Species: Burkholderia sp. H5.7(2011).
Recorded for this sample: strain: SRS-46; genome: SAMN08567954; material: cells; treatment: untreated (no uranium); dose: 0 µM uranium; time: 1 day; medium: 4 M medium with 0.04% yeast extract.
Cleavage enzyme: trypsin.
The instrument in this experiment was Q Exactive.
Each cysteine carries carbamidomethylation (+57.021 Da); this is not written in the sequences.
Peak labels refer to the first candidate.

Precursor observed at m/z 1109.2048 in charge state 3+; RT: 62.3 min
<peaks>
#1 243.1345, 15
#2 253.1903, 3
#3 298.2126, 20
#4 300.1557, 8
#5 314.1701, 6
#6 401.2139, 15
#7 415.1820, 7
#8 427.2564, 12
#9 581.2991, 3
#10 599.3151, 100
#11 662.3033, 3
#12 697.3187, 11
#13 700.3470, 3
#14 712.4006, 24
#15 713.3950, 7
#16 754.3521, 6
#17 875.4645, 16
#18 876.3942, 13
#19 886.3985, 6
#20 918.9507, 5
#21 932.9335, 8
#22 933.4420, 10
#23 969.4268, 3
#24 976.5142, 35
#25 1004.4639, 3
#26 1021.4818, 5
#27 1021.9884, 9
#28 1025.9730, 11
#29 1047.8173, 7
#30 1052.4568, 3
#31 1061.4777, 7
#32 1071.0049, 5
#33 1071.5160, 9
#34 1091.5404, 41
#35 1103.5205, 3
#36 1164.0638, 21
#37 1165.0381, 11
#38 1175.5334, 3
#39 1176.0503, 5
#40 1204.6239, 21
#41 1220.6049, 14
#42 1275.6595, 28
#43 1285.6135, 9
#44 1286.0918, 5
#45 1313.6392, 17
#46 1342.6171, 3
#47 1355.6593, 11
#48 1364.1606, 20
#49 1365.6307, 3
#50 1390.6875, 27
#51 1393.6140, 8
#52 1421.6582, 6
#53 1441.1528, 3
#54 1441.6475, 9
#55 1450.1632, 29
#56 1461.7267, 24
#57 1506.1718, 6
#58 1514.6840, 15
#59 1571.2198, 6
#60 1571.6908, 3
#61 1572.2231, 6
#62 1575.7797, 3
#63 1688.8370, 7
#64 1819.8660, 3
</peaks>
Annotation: nothing assigned
Assignment: no confident match
Neutral mass: 3324.593 Da